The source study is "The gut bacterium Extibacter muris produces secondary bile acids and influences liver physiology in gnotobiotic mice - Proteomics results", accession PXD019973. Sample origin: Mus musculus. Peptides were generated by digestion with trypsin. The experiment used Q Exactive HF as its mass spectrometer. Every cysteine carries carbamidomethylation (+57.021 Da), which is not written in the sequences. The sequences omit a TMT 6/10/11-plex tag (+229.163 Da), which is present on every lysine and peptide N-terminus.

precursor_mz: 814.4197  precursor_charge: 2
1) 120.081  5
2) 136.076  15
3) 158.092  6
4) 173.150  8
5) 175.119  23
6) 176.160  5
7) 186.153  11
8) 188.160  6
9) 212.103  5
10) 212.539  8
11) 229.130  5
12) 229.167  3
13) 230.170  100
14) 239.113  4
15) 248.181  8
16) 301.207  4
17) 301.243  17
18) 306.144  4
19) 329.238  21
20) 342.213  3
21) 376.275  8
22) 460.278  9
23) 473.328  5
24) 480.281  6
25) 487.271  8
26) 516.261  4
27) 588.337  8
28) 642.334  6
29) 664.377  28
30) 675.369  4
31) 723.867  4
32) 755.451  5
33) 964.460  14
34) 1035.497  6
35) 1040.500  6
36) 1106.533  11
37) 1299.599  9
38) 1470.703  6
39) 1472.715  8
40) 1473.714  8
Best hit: VMQSSSDAAYLAR (99%)
Modified residues: only the fixed ones
Calculated monoisotopic mass: 1626.8238 Da
Mass error: +0.6 ppm
Bond coverage: 8 of 12
Protein: 3-ketoacyl-CoA thiolase, mitochondrial (Acaa2, Q8BWT1)
Location: 59-71
Species: Mus musculus
Precursor neutral mass: 1626.825 Da
Specificity: one end was not made by the enzyme
Residues the ladder does not order: S5-D7, Y10-A12
Assigned peaks:
230.170 tag ion
664.377 y6
175.119 y1
329.238 b1
301.243 a1
136.076 immonium Y
964.460 b7
1106.533 b9
460.278 b2
1299.599 y12
588.337 b3
158.092 y1-NH3
1035.497 b8
1040.500 y10
229.130 y2-NH3
675.369 b4
306.144 AAY internal
342.213 y3-NH3